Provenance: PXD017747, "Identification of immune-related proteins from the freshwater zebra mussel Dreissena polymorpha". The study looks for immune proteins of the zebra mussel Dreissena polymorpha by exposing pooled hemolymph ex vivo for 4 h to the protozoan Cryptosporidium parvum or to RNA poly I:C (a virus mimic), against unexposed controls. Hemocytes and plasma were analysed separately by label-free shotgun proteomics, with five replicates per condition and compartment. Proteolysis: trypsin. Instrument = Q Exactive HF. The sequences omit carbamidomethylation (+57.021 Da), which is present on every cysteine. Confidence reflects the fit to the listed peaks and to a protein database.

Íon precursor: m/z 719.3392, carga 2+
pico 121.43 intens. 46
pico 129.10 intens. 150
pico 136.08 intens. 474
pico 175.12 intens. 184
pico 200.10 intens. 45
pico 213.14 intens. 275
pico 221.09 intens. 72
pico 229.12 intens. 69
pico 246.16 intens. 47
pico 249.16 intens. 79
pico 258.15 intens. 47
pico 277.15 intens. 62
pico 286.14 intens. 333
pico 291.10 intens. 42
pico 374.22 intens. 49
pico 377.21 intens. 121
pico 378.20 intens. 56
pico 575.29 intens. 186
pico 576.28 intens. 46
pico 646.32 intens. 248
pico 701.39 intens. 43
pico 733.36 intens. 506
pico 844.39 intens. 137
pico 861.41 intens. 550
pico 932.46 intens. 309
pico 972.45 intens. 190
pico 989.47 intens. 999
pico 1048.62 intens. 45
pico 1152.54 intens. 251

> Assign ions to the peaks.
175.12 y1, 246.16 y2, 374.22 y3, 575.29 y5, 646.32 y6, 733.36 y7, 861.41 y8, 932.46 y9, 989.47 y10, 1152.54 y11, 286.14 b3, 844.39 y8-NH3, 972.45 y10-NH3, 258.15 a3, 200.10 internal AQ, 221.09 internal YG, 229.12 internal DL, 249.16 internal LY-CO, 277.15 internal LY, 136.08 imm(Y)

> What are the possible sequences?
GDLYGAQSASNQAR
Certainty: firm

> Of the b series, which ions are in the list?
b3.

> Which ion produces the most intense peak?
The peak at m/z 989.47 belongs to y10, i.e. the last 10 residues (GAQSASNQAR), charge 1+.